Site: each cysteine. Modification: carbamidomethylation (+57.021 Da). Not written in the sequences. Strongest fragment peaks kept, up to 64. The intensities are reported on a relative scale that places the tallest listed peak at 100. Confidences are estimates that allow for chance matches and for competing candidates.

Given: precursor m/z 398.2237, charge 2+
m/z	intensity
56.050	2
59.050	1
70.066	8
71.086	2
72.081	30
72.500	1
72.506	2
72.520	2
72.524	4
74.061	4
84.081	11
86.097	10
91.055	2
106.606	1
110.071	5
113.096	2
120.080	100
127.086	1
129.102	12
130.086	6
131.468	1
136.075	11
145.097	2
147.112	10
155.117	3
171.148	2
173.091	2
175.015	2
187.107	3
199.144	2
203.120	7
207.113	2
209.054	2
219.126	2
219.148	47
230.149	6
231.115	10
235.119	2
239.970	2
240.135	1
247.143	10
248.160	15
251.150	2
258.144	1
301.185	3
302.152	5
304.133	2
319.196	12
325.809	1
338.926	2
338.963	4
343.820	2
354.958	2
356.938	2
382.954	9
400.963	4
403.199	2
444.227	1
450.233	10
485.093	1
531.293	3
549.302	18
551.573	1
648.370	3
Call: FVVMATK
Posterior probability: 99%
Precursor error: -4.0 ppm; Matched intensity: 75%; Bond coverage: 6 of 6; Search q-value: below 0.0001
Ion assignments:
72.081	immonium V
74.061	immonium T
84.081	immonium K-17
120.080	immonium F
129.102	y1-18
130.086	y1-17
145.097	int. AT-28
147.112	y1
171.148	int. VV-28
173.091	int. AT
199.144	int. VV
203.120	int. VM-28
219.148	a2
230.149	y2-18
231.115	int. VM
247.143	b2
248.160	y2
301.185	y3-18
302.152	int. VMA
304.133	int. MAT
319.196	y3
403.199	int. VMAT
450.233	y4
531.293	y5-18
549.302	y5
648.370	y6

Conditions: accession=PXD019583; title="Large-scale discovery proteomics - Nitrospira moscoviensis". The biological material was derived from Nitrospira moscoviensis. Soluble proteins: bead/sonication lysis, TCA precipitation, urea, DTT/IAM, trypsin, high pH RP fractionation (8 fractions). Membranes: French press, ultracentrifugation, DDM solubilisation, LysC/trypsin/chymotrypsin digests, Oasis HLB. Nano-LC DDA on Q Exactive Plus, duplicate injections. Sample details: run type: fraction series; strain: M-1; genome: NZ_CP011801.1; material: cells; medium: NOB mineral salts medium with nitrite; setting: membrane bioreactor, steady state; extract: soluble protein fraction, high pH reversed-phase fractionated; fraction: high pH fraction 6. Proteins were subjected to digestion with trypsin.